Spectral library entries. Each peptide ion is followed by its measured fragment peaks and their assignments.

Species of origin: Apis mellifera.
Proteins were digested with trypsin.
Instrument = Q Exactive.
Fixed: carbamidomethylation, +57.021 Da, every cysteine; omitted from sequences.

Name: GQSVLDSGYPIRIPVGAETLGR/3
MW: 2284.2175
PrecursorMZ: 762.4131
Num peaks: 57
120.081 9
129.066 5 int GA
129.102 3
130.086 2
136.076 8 immonium Y
141.103 1
147.113 2
147.470 1
152.035 2
158.093 2 a2+
159.113 3 int SV-CO
169.061 10 b2-NH3+
175.119 3 y1+
180.548 1
183.149 5 int PI-CO
186.087 17 b2+
187.108 2 int SV
211.142 2 int PI
233.164 9
238.081 2
255.108 16 b3-H2O+
273.119 7 b3+
309.156 2
326.179 3
354.177 6 b4-H2O+
422.241 2
444.257 2
446.272 6 y4+
527.285 2
527.631 2
567.260 2
567.766 3
631.809 17
672.330 3
681.402 2 y13-NH3++
703.378 4 y7+
709.146 3
771.438 3 y14++
785.406 2 y8-NH3+
891.970 3 y17-H2O++
899.502 15 y9+
900.490 7
903.484 3
1007.554 9
1008.072 3
1012.574 2 y10+
1013.554 2
1051.567 10
1262.597 4
1263.567 2
1361.775 3 y13-NH3+
1378.818 26 y13+
1598.892 24 y15+
1685.931 100 y16+
1800.967 66 y17+
1914.042 95 y18+
2100.143 57 y20+
Reliability: 0.99

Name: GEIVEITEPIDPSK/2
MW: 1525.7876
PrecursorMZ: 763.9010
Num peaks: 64
110.071 4
120.080 9
129.102 21 y1-H2O+
130.086 4 y1-NH3+
136.076 4
141.066 4
144.081 26
147.112 12 y1+
157.133 5
159.077 5 a2+
175.119 10
183.149 4
185.128 10
185.165 17 int IV-CO
186.123 4
187.071 29 b2+
201.122 5 int VE-CO
212.103 4
213.159 10 int IV
215.139 5 int IT
229.117 16 int VE
234.145 5 y2+
243.133 3 int EI
272.159 9 a3+
300.155 53 b3+
313.186 4 y3-H2O+
316.114 3
326.171 32 int PID
331.197 89 y3+
342.202 10 int EIV
371.229 3 a4+
399.154 3
399.225 11 b4+
411.186 3
425.260 10
428.212 4 y4-H2O+
429.195 11 y4-NH3+
437.203 3
446.224 23 y4+
455.212 3 int EPID
500.266 6 y9++
510.254 6 b5-H2O+
512.236 3
518.244 3
528.263 13 b5+
656.361 100 y6+
699.805 5
720.400 5
746.381 3
767.394 6 y7-H2O+
784.456 4
785.401 13 y7+
799.352 3
856.348 4
885.450 6
886.451 77 y8+
942.474 16
997.521 7
999.529 41 y9+
1043.521 20
1110.570 5 y10-H2O+
1128.576 41 y10+
1129.559 18
1227.621 36
Reliability: 0.99

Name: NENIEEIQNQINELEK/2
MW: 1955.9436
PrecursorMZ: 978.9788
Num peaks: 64
129.102 7 y1-H2O+
130.086 6 y1-NH3+
147.113 8 y1+
200.139 16 int NI-CO
216.098 13 a2+
226.082 20 b2-H2O+
227.065 7 b2-NH3+
228.134 14 int NI
243.109 11 int QN
243.135 5 int IE
244.093 100 b2+
258.144 11 y2-H2O+
259.093 7 int EE
276.155 11 y2+
323.097 6
339.166 11 int ENI-H2O
341.108 14 b3-NH3+
356.192 5 int IQN
357.176 20 int ENI
358.135 73 b3+
367.162 5
372.177 8 int IEE
389.239 17 y3+
426.197 10
443.224 11 a4+
454.190 6 b4-NH3+
467.224 9
468.207 8
469.194 5
471.219 27 b4+
486.219 15 int ENIE
518.281 13 y4+
582.250 6 b5-H2O+
583.238 10 b5-NH3+
599.286 8
600.264 9 b5+
615.289 7
632.325 56 y5+
710.313 10
711.294 7 b6-H2O+
712.266 12
727.361 5
729.306 13 b6+
745.409 30 y6+
840.416 6
842.388 6 b7+
856.440 11 y7-NH3+
873.467 19 y7+
952.449 9
969.463 5
970.471 12 parent-NH3++
987.506 49 y8+
1081.515 9
1097.560 7 y9-H2O+
1098.545 40 y9-NH3+
1115.566 42 y9+
1228.655 40 y10+
1340.688 6
1357.692 41 y11+
1468.745 7
1469.706 12 y12-NH3+
1486.739 56 y12+
1488.730 6
1599.819 12 y13+
Reliability: 0.99